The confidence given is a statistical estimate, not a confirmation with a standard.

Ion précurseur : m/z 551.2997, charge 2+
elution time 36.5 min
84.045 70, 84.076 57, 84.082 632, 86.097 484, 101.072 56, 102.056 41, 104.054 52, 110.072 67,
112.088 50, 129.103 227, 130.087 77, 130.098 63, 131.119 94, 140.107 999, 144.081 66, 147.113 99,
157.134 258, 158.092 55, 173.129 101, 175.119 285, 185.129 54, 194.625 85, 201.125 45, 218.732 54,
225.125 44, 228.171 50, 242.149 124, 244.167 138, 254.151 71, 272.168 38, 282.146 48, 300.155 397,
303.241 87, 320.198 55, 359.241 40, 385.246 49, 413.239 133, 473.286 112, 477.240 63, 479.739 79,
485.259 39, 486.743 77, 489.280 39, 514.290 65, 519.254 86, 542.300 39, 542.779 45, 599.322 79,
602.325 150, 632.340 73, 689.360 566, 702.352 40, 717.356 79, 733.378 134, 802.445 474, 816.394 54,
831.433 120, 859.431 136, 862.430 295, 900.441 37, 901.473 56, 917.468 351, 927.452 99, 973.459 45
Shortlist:
* K[Propionyl]DISENK[Propionyl]R 60%
* [Propionyl]-KDISENK[Propionyl]R 25%
The site of the modification is ambiguous.
Species: Homo sapiens
Fragment matches, assuming the first: y1 = 175.119; y2 = 359.241; y3 = 473.286; y4 = 602.325; y5 = 689.360; y6 = 802.445; y7 = 917.468; b2 = 300.155; b3 = 413.239; y1-NH3 = 158.092; y7-NH3 = 900.441; b2-H2O = 282.146; a1 = 157.134; a3 = 385.246; precursor-H2O++ = 542.300; precursor-NH3++ = 542.779; int(IS-CO) = 173.129; int(IS) = 201.125; imm(E-H2O) = 84.045; imm(L/I) = 86.097; imm(E) = 102.056; imm(R-NH3) = 112.088

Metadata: The specimen is from Homo sapiens. Recorded for this sample: strain: U2OS; material: cells (histone gel bands from total extract). Digestion: trypsin. Recorded with HCD fragmentation (instrument: Q Exactive HF).